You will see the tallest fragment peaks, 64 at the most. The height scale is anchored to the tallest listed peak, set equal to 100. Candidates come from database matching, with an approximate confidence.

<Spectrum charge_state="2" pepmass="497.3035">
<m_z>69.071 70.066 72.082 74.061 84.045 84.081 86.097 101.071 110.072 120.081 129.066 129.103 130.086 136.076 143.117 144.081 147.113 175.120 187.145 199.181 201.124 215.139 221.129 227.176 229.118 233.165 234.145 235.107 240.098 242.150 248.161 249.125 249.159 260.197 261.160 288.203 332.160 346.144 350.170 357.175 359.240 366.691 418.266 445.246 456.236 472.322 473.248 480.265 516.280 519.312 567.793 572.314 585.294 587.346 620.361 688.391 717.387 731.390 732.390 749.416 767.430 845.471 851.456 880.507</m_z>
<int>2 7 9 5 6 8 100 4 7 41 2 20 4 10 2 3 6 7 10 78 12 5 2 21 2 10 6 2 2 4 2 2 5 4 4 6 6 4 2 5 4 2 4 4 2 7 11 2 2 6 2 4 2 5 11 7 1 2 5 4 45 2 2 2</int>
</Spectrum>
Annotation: 147.113: y1, 234.145: y2, 418.266: y4, 519.312: y5, 620.361: y6, 767.430: y7, 880.507: y8, 227.176: b2, 129.103: y1-H2O, 130.086: y1-NH3, 201.124: y4-NH3²⁺, 749.416: y7-H2O, 199.181: a2, 187.145: TI-CO internal, 215.139: TI internal, 221.129: FT-CO internal, 233.165: IF-CO internal, 249.125: FT internal, 261.160: IF internal, 332.160: FTT-H2O internal, 350.170: FTT internal, 74.061: immonium T, 84.081: immonium K-NH3, 86.097: immonium L/I, 120.081: immonium F
Sequences that fit:
#1 LIFTTIASK | 99%
Modified residues: none
Formula: C47H80N10O13
Monoisotopic mass: 992.5906 Da
Explained intensity: 73%
Backbone bonds with an ion: 7 of 8
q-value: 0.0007

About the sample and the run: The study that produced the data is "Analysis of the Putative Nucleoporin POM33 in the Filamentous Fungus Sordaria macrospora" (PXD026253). The sample was prepared from Sordaria macrospora. Sample conditions: material: mycelium; medium: biomalt maize medium (BMM), liquid; time: 3 days growth; extract: anti-TagRFP-T pulldown, in-gel tryptic digest. Peptides were produced with trypsin as the protease. Acquisition was done on Q Exactive HF. Note that fragments of known charge are reported as if singly charged.